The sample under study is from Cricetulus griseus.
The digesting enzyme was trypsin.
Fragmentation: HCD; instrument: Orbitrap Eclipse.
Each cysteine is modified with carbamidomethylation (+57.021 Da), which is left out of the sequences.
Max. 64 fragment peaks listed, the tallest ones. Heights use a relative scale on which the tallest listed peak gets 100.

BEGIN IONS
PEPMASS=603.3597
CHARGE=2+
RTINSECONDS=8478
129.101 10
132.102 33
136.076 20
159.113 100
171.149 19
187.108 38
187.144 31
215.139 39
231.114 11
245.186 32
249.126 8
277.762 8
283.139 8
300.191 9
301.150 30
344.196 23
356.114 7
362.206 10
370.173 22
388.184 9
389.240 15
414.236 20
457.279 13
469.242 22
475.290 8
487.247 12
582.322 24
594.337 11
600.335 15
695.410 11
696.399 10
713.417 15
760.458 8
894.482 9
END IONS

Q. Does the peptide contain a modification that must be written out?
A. No, none.

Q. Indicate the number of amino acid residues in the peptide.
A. The peptide has 11 residues.

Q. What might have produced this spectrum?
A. SVNSVLLFTIL
Reliability: almost certain

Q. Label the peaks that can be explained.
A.
y1	132.10
y2	245.19
b2	187.11
b3	301.15
b4	388.18
b5	487.25
b6	600.34
b7	713.42
y4-H2O	475.29
b3-H2O	283.14
b4-H2O	370.17
b5-H2O	469.24
b6-H2O	582.32
b7-H2O	695.41
b7-NH3	696.40
a2	159.11
TI-CO internal	187.14
TI internal	215.14
SVL internal	300.19
LFT-H2O internal	344.20
LFT internal	362.21
NSVL internal	414.24

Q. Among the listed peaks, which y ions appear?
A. y1 and y2.

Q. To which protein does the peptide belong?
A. Ras and Rab interactor-like protein (I79_010758, G3HJB6), residues 445 to 455; the same sequence is also encoded elsewhere (other genes: 2).